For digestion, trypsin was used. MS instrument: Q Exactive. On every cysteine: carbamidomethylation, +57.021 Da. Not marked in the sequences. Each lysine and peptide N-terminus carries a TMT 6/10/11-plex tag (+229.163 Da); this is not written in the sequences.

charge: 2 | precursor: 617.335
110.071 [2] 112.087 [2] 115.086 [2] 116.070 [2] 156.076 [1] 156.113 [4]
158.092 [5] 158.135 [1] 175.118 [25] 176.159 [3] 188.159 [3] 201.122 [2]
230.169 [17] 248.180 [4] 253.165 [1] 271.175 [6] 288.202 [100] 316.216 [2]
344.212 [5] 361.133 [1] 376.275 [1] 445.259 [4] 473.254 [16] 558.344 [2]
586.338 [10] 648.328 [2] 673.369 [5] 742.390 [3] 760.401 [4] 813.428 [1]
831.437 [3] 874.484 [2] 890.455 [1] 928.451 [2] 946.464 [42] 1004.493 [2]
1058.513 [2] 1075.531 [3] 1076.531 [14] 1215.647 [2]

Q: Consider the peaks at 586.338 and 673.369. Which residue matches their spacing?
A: Between the peaks lies a gap of 87.031, matching serine (S), for which the residue mass is 87.032.

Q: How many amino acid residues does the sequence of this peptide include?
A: It contains 9 residues.

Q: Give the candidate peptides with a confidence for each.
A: {"NEISSADIR": "confident"}

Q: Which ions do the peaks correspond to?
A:
175.118 y1
288.202 y2
648.328 y6
890.455 y8
344.212 b1
473.254 b2
586.338 b3
673.369 b4
760.401 b5
831.437 b6
946.464 b7
158.092 y1-NH3
271.175 y2-NH3
742.390 b5-H2O
813.428 b6-H2O
928.451 b7-H2O
316.216 a1
445.259 a2
558.344 a3
201.122 internal IS
361.133 internal SSAD
112.087 imm R-NH3
230.169 intact tag

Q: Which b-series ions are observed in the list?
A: b1, b2, b3, b4, b5, b6 and b7.

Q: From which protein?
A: Cell adhesion molecule-related/down-regulated by oncogenes (V9GVF2), residues 1204 to 1212; the same sequence is also encoded elsewhere (other genes: 1).

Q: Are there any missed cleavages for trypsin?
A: Zero missed sites.